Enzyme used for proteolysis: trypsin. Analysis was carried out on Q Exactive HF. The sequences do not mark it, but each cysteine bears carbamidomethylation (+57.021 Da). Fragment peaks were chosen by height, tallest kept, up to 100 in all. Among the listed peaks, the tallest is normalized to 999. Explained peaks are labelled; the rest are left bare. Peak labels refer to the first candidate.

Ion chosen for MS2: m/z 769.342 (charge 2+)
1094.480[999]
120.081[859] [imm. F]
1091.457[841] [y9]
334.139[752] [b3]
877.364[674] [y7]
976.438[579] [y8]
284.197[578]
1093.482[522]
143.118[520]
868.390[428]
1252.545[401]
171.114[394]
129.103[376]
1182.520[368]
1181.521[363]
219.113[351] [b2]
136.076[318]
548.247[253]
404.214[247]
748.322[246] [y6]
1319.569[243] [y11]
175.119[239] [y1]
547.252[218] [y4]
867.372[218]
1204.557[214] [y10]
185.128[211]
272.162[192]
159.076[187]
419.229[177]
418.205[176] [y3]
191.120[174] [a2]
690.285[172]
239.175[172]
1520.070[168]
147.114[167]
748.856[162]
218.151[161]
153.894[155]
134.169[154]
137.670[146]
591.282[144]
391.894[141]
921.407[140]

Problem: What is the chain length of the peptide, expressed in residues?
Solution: 13 residues in total.

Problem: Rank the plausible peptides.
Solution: FADIDVENSEENR
Probability: 99%

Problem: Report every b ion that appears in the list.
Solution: b2 and b3.

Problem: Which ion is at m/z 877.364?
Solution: m/z 877.364 is assigned as y7, that is, the last 7 residues (ENSEENR), charge 1+.